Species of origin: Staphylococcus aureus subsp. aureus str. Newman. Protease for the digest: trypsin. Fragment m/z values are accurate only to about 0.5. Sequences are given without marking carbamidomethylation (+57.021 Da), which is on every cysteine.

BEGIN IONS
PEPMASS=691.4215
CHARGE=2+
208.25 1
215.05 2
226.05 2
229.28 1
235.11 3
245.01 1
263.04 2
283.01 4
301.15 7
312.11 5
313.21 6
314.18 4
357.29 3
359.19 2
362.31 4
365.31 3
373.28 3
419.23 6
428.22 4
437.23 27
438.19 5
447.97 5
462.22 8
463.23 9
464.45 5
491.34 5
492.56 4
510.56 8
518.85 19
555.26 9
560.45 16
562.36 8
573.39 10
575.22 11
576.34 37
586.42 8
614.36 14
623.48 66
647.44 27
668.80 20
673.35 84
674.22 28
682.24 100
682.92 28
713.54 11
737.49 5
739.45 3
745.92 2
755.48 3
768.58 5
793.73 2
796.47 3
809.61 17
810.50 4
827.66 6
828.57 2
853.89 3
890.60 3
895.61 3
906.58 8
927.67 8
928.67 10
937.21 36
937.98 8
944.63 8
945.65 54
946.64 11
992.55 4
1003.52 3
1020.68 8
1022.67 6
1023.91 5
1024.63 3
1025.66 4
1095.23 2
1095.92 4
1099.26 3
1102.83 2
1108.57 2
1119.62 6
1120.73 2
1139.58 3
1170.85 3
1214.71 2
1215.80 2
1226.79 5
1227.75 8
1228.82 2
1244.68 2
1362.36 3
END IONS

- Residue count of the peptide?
  13 amino acid residues.

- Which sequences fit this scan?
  {"R[+10.0083]LLVTSEK[+8.0142]PGAGK[+8.0142]": "98%"}

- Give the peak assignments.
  {"365.31": "a3+", "419.23": "y5-H2O+", "437.23": "y5+", "438.19": "y5+ isotope", "573.39": "y6+", "575.22": "b5-H2O+", "576.34": "b5-NH3+", "614.36": "b12++", "682.24": "prec-H2O++", "809.61": "b7+", "810.50": "b7+ isotope", "890.60": "y9+", "927.67": "b8-H2O+", "928.67": "b8-NH3+", "945.65": "b8+", "946.64": "b8+ isotope", "1024.63": "b9-H2O+", "1025.66": "b9-NH3+", "1170.85": "b11+", "1227.75": "b12+", "1228.82": "b12+ isotope"}

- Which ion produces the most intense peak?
  m/z: 682.24 | Ion: prec-H2O++ | Description: the whole peptide after loss of water

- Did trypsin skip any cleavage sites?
  It has none.

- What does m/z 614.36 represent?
  At m/z 614.36: b12++, corresponding to the first 12 residues (RLLVTSEKPGAG), charge 2+.